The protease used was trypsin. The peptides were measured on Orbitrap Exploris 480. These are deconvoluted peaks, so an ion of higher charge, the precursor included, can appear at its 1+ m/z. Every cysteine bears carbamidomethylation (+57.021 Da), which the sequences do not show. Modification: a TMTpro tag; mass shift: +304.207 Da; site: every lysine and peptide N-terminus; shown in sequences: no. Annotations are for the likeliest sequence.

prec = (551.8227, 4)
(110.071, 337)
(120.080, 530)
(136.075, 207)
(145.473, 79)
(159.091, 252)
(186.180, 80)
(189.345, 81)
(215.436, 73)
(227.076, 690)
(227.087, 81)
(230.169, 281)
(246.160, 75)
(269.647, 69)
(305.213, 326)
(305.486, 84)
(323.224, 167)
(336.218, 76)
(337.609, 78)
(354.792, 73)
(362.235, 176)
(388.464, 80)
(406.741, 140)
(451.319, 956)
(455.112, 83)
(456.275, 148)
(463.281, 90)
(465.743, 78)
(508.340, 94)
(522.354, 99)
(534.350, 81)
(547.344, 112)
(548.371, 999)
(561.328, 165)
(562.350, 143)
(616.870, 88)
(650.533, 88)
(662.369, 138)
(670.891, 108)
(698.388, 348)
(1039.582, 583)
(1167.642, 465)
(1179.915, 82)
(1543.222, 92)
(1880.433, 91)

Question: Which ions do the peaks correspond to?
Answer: y1 +K = 451.319; y2 +P = 548.371; b1 +G = 362.235; b3 +AQ = 561.328; b4 +H = 698.388; b7 +LVE = 1039.582; b8 +Q = 1167.642; b10 2+ +VG = 662.369; imm. H = 110.071; imm. F = 120.080; intact tag = 305.213

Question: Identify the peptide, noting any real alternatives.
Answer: GAQHLVEQVGVFSPK
Confidence in the match: very high

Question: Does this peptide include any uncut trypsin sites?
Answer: None present.

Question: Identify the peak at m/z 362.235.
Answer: That's b1 at m/z 362.235, in other words the first residue (G), charge 1+.

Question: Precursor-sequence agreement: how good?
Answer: The calculated m/z equals 551.8225; accordingly, the error equals +0.3 ppm.

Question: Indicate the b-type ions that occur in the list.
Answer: b1, b3, b4, b7, b8 and b10.